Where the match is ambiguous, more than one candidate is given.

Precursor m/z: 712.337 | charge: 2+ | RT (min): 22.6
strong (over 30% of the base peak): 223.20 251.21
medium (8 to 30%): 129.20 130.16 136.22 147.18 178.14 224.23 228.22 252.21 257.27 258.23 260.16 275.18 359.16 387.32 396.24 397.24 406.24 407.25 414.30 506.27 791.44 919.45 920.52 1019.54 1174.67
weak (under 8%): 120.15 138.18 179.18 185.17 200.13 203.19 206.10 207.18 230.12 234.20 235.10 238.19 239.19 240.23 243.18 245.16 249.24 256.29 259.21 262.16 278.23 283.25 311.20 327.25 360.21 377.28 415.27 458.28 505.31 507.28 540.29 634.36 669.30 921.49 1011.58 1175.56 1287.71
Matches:
1) HLYFNDEVMQK	0.99
Share of listed intensity explained: 49%; Backbone bonds with an ion: 7 of 10; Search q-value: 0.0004; Protein match: Hexamerin 70b (Hex70b, Q6J4Q1); Protein positions: 166-176; Taxon: Apis mellifera; Precursor neutral mass: 1422.659 Da; Residues whose order the peaks leave open: H1-L2, F4-D6
Explained peaks: imm(F) (120.15), y1-H2O (129.20), imm(Y) (136.22), y1 (147.18), a2 (223.20), b2-NH3 (234.20), b2 (251.21), y2-H2O (257.27), y2-NH3 (258.23), y2 (275.18), b3-H2O (396.24), y3 (406.24), b3 (414.30), y4 (505.31), y5 (634.36), b7 (919.45)

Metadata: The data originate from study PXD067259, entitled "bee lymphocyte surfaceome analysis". Source organism: Apis mellifera. Experimental condition: material: hemocytes; extract: cell-surface tryptic shaving peptides. Peptides were generated by digestion with trypsin. The fragmentation method was HCD, and the measurements were made on Orbitrap Exploris 240. Expect fragment mass errors of up to 0.5 m/z.